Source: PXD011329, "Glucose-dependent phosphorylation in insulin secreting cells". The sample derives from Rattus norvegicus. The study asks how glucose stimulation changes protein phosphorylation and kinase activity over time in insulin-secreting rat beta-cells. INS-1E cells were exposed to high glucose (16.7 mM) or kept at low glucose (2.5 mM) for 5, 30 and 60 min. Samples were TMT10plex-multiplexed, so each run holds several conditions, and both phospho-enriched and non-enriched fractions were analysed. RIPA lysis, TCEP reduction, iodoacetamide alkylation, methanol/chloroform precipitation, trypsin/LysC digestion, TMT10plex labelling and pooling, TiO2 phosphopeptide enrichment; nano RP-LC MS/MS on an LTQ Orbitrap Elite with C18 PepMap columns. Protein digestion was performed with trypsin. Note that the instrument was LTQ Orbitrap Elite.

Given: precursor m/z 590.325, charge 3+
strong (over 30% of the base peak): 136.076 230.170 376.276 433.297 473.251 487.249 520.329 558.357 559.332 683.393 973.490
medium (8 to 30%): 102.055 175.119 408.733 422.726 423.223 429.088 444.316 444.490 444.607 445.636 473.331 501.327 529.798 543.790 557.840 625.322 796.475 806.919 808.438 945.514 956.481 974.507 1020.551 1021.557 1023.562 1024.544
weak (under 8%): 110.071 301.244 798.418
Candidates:
1) (tmt)-RENTNEIYSGK(tmt): almost certain
PTMs: a TMT 6/10/11-plex tag on the N-terminus and a TMT 6/10/11-plex tag on K11
Bond coverage: 6 of 10
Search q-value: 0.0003
Source protein: Integrin beta-1 (Itgb1, P49134)
Stretches of unproven order: R1-N5
Annotation: 102.055 -> immonium E, 136.076 -> immonium Y, 230.170 -> tag ion, 376.276 -> y1, 422.726 -> b5²⁺, 433.297 -> y2, 487.249 -> b6²⁺, 520.329 -> y3, 543.790 -> b7²⁺, 625.322 -> b8²⁺, 683.393 -> y4, 796.475 -> y5, 973.490 -> b6, 1021.557 -> y7-H2O